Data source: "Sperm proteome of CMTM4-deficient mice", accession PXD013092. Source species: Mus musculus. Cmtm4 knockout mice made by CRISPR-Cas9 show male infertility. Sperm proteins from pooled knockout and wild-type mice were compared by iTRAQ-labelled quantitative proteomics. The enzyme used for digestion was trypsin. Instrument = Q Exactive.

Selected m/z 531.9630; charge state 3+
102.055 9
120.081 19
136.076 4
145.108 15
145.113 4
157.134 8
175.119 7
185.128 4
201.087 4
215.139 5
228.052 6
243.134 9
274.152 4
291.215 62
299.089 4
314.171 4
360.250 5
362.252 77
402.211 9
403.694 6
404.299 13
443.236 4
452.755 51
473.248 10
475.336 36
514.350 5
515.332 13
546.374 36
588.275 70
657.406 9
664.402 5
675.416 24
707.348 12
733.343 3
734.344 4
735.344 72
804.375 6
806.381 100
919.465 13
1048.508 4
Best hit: (+144.10)-EQADFAIEALAK(+144.10)
Conf.: low, 50%
Alternatives: (+144.10)-EQADFALEALAK(+144.10) (low, 50%)
Precursor neutral mass: 1592.867 Da
Annotated peaks (first sequence): {"b6": 806.381, "y2": 362.252, "b5": 735.344, "b4": 588.275, "y1": 291.215, "y3": 475.336, "y4": 546.374, "y5": 675.416, "imm. F": 120.081, "whole tag": 145.108, "b7": 919.465, "a5": 707.348, "b3": 473.248, "y5-H2O": 657.406, "internal IE": 243.134, "b2": 402.211, "imm. E": 102.055, "internal AI-CO": 157.134, "internal IE-CO": 215.139, "b8": 1048.508, "internal AIE": 314.171, "internal AI": 185.128, "internal EA": 201.087, "b1": 274.152}